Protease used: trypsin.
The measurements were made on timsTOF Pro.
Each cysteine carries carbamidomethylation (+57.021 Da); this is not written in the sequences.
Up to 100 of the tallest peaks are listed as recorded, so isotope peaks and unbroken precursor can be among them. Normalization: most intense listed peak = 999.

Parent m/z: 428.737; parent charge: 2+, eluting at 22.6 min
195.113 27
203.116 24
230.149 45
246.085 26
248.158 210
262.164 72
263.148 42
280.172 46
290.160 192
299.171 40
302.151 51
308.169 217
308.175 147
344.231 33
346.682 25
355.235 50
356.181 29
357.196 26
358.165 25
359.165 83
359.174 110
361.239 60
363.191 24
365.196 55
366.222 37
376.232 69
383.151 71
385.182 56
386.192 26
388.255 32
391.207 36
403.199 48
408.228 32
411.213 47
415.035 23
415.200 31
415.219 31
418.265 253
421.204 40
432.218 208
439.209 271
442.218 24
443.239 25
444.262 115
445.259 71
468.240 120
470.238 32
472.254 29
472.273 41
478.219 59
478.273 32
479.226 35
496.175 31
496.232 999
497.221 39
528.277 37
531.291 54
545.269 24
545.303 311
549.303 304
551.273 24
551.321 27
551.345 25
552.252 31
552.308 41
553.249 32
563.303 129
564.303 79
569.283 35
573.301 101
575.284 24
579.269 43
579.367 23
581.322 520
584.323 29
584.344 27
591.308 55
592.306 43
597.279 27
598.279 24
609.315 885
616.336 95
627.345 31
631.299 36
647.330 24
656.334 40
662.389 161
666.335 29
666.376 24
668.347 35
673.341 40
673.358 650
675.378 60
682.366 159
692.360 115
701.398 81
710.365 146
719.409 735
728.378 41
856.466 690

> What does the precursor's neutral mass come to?
Multiplying (m/z − 1.00728) by 2 gives a neutral mass of 855.459 Da.

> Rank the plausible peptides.
HGIMGLTK
Chance of being right: 0.99

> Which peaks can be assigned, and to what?
y2-H2O 230.149
y2 248.158
a3 280.172
b3-H2O 290.160
GIM internal 302.151
b3 308.169
b7-H2O++ 346.682
GIMG internal 359.174
y3 361.239
MGLT internal 403.199
a4 411.213
y4 418.265
b4-H2O 421.204
b4 439.209
a5 468.240
b5-H2O 478.219
b5-H2O isotope 479.226
b5 496.232
y5-H2O 531.291
y5 549.303
a6 581.322
b6-H2O 591.308
b6-H2O isotope 592.306
b6 609.315
y6 662.389
a7 682.366
b7-H2O 692.360
y7-H2O 701.398
b7 710.365
y7 719.409
precursor 856.466